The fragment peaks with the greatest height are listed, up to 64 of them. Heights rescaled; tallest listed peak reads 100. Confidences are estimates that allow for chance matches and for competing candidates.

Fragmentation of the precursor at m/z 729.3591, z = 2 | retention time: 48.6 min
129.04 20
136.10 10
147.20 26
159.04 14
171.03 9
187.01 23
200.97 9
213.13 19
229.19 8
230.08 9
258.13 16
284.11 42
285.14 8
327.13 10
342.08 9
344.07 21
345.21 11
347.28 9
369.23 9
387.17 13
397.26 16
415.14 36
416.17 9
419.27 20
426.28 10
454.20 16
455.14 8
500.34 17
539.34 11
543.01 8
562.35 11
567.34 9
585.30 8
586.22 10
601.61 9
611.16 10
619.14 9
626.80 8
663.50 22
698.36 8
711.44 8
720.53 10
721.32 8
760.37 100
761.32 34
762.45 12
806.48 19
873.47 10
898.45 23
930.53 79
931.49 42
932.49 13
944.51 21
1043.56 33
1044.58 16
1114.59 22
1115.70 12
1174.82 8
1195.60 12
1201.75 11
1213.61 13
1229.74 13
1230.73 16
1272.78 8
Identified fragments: 229.19 is b2; 344.07 is b3; 387.17 is a4; 397.26 is b4-H2O; 415.14 is b4; 416.17 is b4 isotope; 419.27 is y3; 500.34 is a5; 567.34 is b6-H2O; 585.30 is b6; 698.36 is b7; 720.53 is prec-H2O++; 760.37 is y6; 761.32 is y6 isotope; 873.47 is y7; 930.53 is y8; 931.49 is y8 isotope; 1043.56 is y9; 1044.58 is y9 isotope; 1114.59 is y10; 1115.70 is y10 isotope; 1229.74 is y11
Proposed sequence: MPDAIGIPEDMLR (confidence 99%)
Modifications: none
Chemical formula: C62H104N16O20S2
Calculated monoisotopic mass: 1456.7054 Da
Intensity explained: 49%
Bonds covered: 7 of 12
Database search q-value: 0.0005
Source protein: Fructose-bisphosphate aldolase (Ccel_2222, B8I4R0)
Location: 233-245
Observed mass: 1456.704 Da

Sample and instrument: Conditions of this sample: organism: Ruminiclostridium cellulolyticum + Desulfovibrio vulgaris + Methanospirillum hungatei + Methanosaeta concilii; strain: H10 + Hildenborough + JF-1 + GP6; material: cells (quad-culture cell pellet); medium: modified VM medium with 10 g/L cellulose. The digest was prepared with trypsin. Instrument: LTQ Orbitrap Elite (fragmentation by HCD). Fragment m/z values are accurate only to about 0.5.